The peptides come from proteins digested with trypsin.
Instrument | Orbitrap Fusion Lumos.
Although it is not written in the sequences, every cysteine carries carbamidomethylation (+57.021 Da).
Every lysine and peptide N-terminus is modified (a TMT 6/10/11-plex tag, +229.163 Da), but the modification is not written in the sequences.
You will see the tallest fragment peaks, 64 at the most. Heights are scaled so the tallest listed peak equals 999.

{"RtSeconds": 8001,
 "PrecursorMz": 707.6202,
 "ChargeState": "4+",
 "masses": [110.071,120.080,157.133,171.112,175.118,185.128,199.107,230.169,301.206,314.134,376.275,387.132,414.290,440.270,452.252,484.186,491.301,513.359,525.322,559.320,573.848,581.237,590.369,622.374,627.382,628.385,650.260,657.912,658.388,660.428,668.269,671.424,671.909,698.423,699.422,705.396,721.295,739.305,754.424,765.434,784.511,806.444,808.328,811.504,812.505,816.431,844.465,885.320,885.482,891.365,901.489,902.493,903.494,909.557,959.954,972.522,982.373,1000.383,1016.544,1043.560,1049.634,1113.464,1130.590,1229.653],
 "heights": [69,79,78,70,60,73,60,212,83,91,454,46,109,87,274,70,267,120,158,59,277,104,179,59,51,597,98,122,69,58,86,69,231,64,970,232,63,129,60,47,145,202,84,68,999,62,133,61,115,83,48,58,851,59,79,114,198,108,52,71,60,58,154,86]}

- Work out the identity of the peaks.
  - y1, 376.275
- y2, 491.301
- y3, 590.369
- y4, 705.396
- y5, 806.444
- y6, 903.494
- y6^2+, 452.252
- y8^2+, 559.320
- y15^2+, 959.954
- b1, 301.206
- b2, 414.290
- b3, 513.359
- b4, 628.385
- b5, 699.422
- b6, 812.505
- b7, 909.557
- y6-H2O, 885.482
- a5, 671.424
- a6, 784.511
- int. AL-CO, 157.133
- int. PT-CO, 171.112
- int. AL, 185.128
- int. PT, 199.107
- int. PTD, 314.134
- int. PCE, 387.132
- int. PPCE, 484.186
- int. PPPCE, 581.237
- int. PPPCES, 668.269
- intact tag, 230.169

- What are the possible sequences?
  {"AIVDALPPPCESACTIPTDVDK": "99%"}